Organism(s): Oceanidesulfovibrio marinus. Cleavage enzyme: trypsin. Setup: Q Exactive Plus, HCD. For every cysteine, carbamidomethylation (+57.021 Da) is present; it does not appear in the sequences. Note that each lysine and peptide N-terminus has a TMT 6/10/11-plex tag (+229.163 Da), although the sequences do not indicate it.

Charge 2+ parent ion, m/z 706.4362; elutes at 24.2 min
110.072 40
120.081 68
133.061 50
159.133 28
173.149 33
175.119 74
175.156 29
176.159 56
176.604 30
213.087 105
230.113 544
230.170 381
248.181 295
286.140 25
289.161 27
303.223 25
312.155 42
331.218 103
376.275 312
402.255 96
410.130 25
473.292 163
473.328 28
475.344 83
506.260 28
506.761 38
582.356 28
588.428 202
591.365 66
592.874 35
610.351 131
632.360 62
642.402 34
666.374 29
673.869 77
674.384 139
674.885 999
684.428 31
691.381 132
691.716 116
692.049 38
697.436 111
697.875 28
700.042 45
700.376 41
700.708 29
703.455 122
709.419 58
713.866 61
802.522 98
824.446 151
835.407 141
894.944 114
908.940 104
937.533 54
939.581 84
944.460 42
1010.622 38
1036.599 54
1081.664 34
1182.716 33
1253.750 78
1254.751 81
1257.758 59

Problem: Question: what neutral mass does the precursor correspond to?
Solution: Applying (m/z − 1.00728) × 2 yields 1410.858 Da.

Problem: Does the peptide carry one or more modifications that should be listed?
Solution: Nope.

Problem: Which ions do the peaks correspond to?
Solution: {"whole tag": 230.170, "y1": 376.275, "y3": 588.428, "b3": 473.292, "b6": 824.446, "b4": 610.351, "y4": 703.455, "precursor-H2O^2+": 697.436, "b1": 331.218, "y5": 802.522, "b2": 402.255, "y6": 939.581, "y2": 475.344, "b5": 709.419, "b8": 1036.599, "b7": 937.533, "immonium H": 110.072, "y7": 1010.622, "y8": 1081.664, "a4": 582.356, "a1": 303.223}

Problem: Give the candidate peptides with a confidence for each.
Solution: TAAHVDLVK, confident

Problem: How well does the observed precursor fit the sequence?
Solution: The error is -1.6 ppm relative to the theoretical m/z of 706.4373.

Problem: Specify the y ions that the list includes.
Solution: y1, y2, y3, y4, y5, y6, y7 and y8.

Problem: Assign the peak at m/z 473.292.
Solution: m/z 473.292 is identified as b3, representing the first 3 residues (TAA), charge 1+.

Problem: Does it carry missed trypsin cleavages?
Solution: It has none.